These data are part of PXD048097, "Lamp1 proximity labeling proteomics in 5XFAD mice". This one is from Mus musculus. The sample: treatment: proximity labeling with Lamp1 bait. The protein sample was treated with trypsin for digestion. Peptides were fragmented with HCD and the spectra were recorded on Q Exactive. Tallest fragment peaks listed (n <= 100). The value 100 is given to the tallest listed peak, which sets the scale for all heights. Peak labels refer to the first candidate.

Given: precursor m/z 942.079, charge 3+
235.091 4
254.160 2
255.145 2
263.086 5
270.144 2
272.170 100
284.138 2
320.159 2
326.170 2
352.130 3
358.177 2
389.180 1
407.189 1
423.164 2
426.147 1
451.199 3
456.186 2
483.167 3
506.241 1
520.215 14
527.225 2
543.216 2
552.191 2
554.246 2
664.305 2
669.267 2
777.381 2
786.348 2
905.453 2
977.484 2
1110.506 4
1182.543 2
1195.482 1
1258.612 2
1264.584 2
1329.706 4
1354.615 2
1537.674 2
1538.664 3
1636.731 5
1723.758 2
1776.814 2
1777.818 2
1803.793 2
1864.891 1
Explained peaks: y2 at 272.170, y3 at 423.164, y4 at 520.215, b2 at 263.086, b3 at 426.147, b4 at 483.167, b6 at 669.267, b11 at 1195.482, y2-H2O at 254.160, y2-NH3 at 255.145, a2 at 235.091, int(PW) at 284.138, int(YGV) at 320.159, int(PID) at 326.170, int(MYG) at 352.130, int(YGVS) at 407.189, int(MYGV) at 451.199, int(PWGD) at 456.186, int(PWGDA) at 527.225
Assignment: MMYGVSPWGDAPIDFENSAHVPC[Trioxidation]PR
Confidence: 0.40
Alternatives: something unlisted [0.60]